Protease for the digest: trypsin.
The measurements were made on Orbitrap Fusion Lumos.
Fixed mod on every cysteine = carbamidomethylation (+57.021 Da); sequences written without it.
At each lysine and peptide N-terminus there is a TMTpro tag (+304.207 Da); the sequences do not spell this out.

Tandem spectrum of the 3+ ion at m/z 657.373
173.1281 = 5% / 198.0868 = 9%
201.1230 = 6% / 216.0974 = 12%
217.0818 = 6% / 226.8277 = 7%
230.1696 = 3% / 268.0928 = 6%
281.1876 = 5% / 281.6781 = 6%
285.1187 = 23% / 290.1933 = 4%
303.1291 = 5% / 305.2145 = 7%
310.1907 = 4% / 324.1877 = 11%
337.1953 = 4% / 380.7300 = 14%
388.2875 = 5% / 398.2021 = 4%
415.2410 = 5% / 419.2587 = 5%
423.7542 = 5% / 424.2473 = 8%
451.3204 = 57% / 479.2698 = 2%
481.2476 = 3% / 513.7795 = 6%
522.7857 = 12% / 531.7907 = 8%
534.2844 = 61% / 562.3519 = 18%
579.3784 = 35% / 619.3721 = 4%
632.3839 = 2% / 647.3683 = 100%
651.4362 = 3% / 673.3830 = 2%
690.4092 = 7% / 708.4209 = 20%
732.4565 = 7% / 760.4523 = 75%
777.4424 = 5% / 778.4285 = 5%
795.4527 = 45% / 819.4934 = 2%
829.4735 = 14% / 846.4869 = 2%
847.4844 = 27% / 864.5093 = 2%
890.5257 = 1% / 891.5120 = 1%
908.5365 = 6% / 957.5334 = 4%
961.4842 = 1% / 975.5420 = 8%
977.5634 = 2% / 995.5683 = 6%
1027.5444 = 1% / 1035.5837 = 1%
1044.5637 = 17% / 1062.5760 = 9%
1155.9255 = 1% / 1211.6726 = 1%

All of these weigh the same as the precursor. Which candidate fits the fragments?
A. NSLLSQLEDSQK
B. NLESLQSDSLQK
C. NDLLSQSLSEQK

C, peptide NDLLSQSLSEQK. In terms of matched b and y ions, the counts are 7 for A, 4 for B and 14 for C.

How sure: secure
Peak assignments: [(173.1281, "internal-LS-CO"), (198.0868, "internal-SQ-H2O"), (201.1230, "internal-LS"), (216.0974, "internal-SQ"), (217.0818, "internal-SE"), (281.6781, "y2-NH3^2"), (285.1187, "internal-SQS-H2O"), (290.1933, "y2^2"), (303.1291, "internal-SQS"), (305.2145, "tag ion"), (419.2587, "b1"), (451.3204, "y1"), (534.2844, "b2"), (562.3519, "y2-NH3"), (579.3784, "y2"), (619.3721, "a3"), (647.3683, "b3"), (690.4092, "y3-H2O"), (708.4209, "y3"), (732.4565, "a4"), (760.4523, "b4"), (777.4424, "y4-H2O"), (778.4285, "y4-NH3"), (795.4527, "y4"), (819.4934, "a5"), (829.4735, "b5-H2O"), (847.4844, "b5"), (890.5257, "y5-H2O"), (891.5120, "y5-NH3"), (908.5365, "y5"), (957.5334, "b6-H2O"), (975.5420, "b6"), (977.5634, "y6-H2O"), (995.5683, "y6"), (1044.5637, "b7-H2O"), (1062.5760, "b7")]